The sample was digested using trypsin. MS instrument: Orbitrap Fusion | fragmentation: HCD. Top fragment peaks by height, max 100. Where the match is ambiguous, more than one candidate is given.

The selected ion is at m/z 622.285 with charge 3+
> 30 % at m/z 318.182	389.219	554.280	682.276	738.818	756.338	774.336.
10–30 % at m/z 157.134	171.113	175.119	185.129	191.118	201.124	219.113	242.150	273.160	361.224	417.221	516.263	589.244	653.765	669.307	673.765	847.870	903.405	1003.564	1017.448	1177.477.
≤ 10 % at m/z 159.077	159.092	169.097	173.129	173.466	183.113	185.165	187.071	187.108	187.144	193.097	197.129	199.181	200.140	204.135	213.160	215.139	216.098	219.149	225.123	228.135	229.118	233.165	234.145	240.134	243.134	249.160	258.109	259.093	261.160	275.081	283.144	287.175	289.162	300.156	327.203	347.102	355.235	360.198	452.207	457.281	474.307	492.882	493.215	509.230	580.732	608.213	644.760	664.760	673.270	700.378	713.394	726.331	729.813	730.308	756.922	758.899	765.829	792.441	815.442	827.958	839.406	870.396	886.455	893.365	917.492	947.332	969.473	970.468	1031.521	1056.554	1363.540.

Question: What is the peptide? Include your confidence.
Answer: GLFAIGEC(cam)NFSDHGANR
Assignment confidence: 99%

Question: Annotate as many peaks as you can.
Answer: 682.276 (y12++), 738.818 (y13++), 318.182 (b3), 389.219 (b4), 756.338 (y7), 774.336 (y14++), 554.280 (y5), 417.221 (y4), 589.244 (y10++), 157.134 (int(AI-CO)), 903.405 (y8), 673.765 (y12-NH3++), 1017.448 (y9), 219.113 (int(FA)), 242.150 (int(AIG)), 191.118 (int(FA-CO)), 171.113 (b2), 175.119 (y1), 185.129 (int(AI)), 669.307 (y6), 653.765 (y11++), 1177.477 (y10), 361.224 (a4), 847.870 (y15++), 1363.540 (y12), 730.308 (y13-NH3++), 673.270 (y12-H2O++), 644.760 (y11-H2O++), 275.081 (int(C(cam)N)), 187.071 (int(GE)), 347.102 (int(GEC(cam))), 360.198 (y3), 289.162 (y2), 233.165 (int(LF-CO)), 580.732 (y10-NH3++), 159.077 (int(GE-CO)), 261.160 (int(LF)), 300.156 (int(IGE)), 509.230 (y9++), 765.829 (y14-NH3++), 729.813 (y13-H2O++), 452.207 (y8++)

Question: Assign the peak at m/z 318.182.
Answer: At m/z 318.182 the ion is b3, which denotes the first 3 residues (GLF), charge 1+.

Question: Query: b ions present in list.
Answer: b2, b3 and b4.

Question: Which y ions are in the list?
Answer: y1, y2, y3, y4, y5, y6, y7, y8, y9, y10, y11, y12, y13, y14 and y15.

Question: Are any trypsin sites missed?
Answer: There are none.